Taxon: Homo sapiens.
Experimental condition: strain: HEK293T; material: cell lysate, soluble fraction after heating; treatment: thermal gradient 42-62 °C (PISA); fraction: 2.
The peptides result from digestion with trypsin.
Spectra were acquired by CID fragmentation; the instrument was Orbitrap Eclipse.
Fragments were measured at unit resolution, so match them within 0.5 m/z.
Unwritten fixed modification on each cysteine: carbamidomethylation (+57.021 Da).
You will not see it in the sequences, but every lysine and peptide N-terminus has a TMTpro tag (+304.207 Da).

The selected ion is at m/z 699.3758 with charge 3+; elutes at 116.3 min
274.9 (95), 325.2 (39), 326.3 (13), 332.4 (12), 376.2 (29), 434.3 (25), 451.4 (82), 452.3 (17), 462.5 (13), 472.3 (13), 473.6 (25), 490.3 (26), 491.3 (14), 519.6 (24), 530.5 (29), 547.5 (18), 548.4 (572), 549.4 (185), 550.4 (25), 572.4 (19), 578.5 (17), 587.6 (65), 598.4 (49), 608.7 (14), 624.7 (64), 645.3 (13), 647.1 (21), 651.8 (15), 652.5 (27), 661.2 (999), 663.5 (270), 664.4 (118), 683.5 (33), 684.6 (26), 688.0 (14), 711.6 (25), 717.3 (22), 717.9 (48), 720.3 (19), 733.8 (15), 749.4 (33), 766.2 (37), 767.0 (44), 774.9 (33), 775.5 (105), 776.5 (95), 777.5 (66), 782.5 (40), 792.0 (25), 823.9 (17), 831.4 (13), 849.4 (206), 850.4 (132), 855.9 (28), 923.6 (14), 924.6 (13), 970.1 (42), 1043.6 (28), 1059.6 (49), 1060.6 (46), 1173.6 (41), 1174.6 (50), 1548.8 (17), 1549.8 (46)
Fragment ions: 451.4: y1 +K, 548.4: y2 +P, 663.5: y3 +D, 776.5: y4 +L, 923.6: y5 +F, 434.3: b1 +E, 720.3: b5, 849.4: b6 +E, 1059.6: b8 +PL, 1173.6: b9 +N, 661.2: b10 2+ +F, 274.9: y2 2+ or b3 2+, 452.3: y1 M+1, 549.4: y2 M+1, 664.4: y3 M+1, 850.4: b6 M+1
Putative peptide: EGGGDEPLNFLDPK (99%)
Modified residues: only the fixed ones; Formula: C81[13C]14H148N18[15N]4O30; Monoisotopic mass: 2095.1083 Da; Error: -1.3 ppm; Intensity explained: 67%